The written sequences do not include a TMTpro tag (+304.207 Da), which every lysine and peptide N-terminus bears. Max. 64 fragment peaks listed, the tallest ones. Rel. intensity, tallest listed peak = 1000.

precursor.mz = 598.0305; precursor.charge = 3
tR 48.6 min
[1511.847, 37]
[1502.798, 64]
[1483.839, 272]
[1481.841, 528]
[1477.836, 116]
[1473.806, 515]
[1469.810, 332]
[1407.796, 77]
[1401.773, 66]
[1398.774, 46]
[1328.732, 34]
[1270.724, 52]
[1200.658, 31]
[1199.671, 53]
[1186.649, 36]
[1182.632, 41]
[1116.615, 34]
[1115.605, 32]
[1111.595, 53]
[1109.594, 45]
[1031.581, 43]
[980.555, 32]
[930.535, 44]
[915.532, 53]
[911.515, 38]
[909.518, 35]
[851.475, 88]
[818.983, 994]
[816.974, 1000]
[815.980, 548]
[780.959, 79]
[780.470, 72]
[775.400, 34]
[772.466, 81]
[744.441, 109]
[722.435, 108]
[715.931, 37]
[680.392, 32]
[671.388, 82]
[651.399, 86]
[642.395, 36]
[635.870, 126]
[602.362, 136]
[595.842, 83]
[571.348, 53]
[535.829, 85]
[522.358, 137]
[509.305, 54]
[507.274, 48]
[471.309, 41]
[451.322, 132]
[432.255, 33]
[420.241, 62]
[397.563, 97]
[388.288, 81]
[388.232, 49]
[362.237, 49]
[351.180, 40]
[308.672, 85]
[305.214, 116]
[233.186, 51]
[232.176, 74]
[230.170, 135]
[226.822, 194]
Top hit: GFKEAEAK
Reliability: fairly confident, 90%
Molecular formula: C63[13C]21H137N13[15N]6O22
Calculated monoisotopic mass: 1791.0712 Da
Precursor mass error: -0.9 ppm
Share of listed intensity explained: 16%
Backbone bonds with an ion: 7 of 7
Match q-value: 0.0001
Residues the ladder does not order: none
Fragment matches: y2 = 522.358, y1 = 451.322, b6^2 = 635.870, cleaved tag = 305.214, y4 = 722.435, y5 = 851.475, y3 = 651.399, b4^2 = 535.829, b7^2 = 671.388, b2 = 509.305, b5^2 = 571.348, b6 = 1270.724, b1 = 362.237, b3^2 = 471.309, y7^2 = 715.931, y6^2 = 642.395

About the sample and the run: Protease for the digest: trypsin. The instrument was Orbitrap Fusion Lumos.